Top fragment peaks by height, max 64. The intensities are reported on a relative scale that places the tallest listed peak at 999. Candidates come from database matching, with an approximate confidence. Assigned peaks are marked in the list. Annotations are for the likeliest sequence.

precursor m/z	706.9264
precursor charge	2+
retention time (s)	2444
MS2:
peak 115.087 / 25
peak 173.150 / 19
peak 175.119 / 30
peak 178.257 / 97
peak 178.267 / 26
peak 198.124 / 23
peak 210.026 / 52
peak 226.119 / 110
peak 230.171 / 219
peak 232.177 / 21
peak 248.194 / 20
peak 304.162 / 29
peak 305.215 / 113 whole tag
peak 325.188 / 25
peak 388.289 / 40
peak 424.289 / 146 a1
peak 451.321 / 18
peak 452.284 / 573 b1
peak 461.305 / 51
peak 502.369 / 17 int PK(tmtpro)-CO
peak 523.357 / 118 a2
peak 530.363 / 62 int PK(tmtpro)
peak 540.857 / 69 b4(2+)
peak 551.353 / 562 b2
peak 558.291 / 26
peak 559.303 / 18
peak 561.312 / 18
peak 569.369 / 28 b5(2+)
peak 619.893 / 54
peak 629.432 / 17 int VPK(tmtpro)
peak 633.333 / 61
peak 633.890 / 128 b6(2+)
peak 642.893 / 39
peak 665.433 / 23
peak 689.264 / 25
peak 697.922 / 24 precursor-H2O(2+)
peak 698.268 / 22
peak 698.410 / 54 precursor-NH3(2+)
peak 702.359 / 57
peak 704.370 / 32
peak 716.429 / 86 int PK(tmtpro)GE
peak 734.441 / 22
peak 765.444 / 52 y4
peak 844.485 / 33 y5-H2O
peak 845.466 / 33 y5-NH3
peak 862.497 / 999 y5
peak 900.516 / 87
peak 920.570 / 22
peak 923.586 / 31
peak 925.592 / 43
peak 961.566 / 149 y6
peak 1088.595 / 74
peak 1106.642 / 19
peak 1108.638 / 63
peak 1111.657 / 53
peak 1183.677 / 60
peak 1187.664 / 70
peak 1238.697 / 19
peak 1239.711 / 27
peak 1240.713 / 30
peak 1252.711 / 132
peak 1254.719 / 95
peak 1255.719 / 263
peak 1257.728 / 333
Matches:
1. (tmtpro)-FVPK(tmtpro)GEQ	near certain
Molecular formula: C53[13C]14H107N11[15N]4O17; Mass error: +4.4 ppm; Share of listed intensity explained: 55%; Cleavages seen: 6 of 6; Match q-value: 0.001; Protein match: Small muscular protein (Smpx, Q9DC77); Protein's organism: Mus musculus

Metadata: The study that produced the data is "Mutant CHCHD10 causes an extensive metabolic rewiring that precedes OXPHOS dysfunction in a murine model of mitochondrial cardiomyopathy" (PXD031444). Organism of origin: Mus musculus. The protease here was trypsin. Setup: Orbitrap Fusion Lumos, HCD.